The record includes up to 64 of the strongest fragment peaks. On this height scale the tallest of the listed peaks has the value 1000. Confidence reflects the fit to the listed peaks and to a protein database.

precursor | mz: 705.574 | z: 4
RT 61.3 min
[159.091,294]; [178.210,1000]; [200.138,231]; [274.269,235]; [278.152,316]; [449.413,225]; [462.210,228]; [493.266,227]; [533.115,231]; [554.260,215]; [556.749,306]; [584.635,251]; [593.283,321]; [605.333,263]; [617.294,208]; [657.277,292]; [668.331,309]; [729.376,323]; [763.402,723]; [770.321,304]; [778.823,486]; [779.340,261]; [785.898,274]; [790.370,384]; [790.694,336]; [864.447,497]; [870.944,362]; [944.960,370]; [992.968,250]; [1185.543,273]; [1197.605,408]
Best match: AK(+114.04)HTQENC(+57.02)ETWGVNGETGTLVDMK
Match probability: 90%
Modified residues: a diglycine remnant of ubiquitin on K2 and carbamidomethylation on C8
Molecular formula: C116H183N35O43S2
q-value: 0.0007
From protein: T-complex protein 1 subunit gamma (CCT3, P49368)
Precursor neutral mass: 2818.267 Da
Stretches of unproven order: A1-T10, W11-G12, V13-E16, G18-T19, L20-D22, M23-K24
Interpreted peaks:
159.091,imm. W
278.152,y2
605.333,y5
657.277,b10(2+)
763.402,y7
770.321,b12-NH3(2+)
778.823,b12(2+)
864.447,y8

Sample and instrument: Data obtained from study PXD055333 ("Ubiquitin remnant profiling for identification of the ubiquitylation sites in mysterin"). Biological source: Homo sapiens. Experimental condition: strain: HEK293T; material: cells; genotype: mysterin RZ finger mutant (H4509A) overexpression; extract: K-ε-GG ubiquitin remnant peptide enrichment. enzyme=trypsin. How were the spectra acquired? On Orbitrap Fusion Lumos, using HCD.